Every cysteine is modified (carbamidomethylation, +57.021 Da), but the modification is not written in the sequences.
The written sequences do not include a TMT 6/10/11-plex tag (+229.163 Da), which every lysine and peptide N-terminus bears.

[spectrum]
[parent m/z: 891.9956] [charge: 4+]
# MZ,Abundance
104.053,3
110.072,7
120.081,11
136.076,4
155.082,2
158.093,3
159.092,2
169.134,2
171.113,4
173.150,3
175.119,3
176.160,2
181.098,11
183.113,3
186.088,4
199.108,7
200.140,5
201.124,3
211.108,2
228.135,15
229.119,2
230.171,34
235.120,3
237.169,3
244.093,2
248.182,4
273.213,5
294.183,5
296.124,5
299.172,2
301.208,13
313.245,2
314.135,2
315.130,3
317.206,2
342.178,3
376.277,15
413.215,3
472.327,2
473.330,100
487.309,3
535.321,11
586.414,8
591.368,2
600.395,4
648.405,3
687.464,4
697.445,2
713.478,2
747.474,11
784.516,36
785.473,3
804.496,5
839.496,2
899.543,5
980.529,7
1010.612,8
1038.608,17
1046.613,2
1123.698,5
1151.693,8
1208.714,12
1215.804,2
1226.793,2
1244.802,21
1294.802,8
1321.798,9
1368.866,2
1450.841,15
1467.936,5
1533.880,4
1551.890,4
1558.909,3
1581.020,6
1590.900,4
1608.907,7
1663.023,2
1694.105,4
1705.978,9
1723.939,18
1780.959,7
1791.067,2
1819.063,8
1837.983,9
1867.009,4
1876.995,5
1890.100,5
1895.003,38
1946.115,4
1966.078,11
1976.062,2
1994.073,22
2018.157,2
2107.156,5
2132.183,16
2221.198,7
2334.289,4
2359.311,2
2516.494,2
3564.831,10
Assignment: APHLVGPHLGLETGN(deam)GGGVINLNAFDPTLPK
Probability: 98%
PTMs: deamidation on N15
Chemical formula: C156[13C]8H260N40[15N]2O46
Error: +0.8 ppm
Share of listed intensity explained: 75%
Observed mass: 3563.953 Da
Peak annotations: 473.33 -> y2; 1895.00 -> b18; 784.52 -> y5; 230.17 -> whole tag; 1994.07 -> b19; 1723.94 -> b15; 1038.61 -> b8; 1450.84 -> b12; 376.28 -> y1; 228.14 -> int IN; 301.21 -> b1; 1208.71 -> b10; 535.32 -> b3; 1966.08 -> a19; 120.08 -> imm F; 181.10 -> int PT-H2O; 747.47 -> b5; 1837.98 -> b17; 1321.80 -> b11; 1151.69 -> b9; 1010.61 -> a8; 586.41 -> y3; 1780.96 -> b16; 199.11 -> int PT; 110.07 -> imm H; 1608.91 -> b14; 2221.20 -> b21; 200.14 -> int IN-CO; 1123.70 -> a9; 1877.00 -> b18-H2O; 296.12 -> int DPT-H2O; 899.54 -> y6; 804.50 -> b6; 2107.16 -> b20; 273.21 -> a1; 186.09 -> int NA; 1533.88 -> b13-H2O; 171.11 -> int LG; 1867.01 -> a18; 687.46 -> y4; 1551.89 -> b13; 1590.90 -> b14-H2O; 2334.29 -> b22; 235.12 -> int PH; 158.09 -> int NA-CO; 413.22 -> int NLNA; 237.17 -> y2++; 648.41 -> b4; 342.18 -> int NLN; 1046.61 -> y7; 314.14 -> int DPT; 299.17 -> int LNA; 1976.06 -> b19-H2O; 155.08 -> int GP

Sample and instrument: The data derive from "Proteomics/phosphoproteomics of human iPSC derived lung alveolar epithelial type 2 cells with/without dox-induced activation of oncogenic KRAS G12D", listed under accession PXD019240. This sample is of Homo sapiens origin. Conditions of this sample: strain: iPSC line with NKX2-1 GFP and SFTPC tdTomato reporters; material: iPSC-derived alveolar epithelial type 2 cells; genotype: doxycycline-inducible KRAS G12D in AAVS1; extract: whole proteome; tmt mix: doxycycline vs vehicle. The peptides come from proteins digested with trypsin. What were the spectra measured on? Q Exactive HF-X. Fragments with a clear isotope pattern were recalculated as singly charged ions.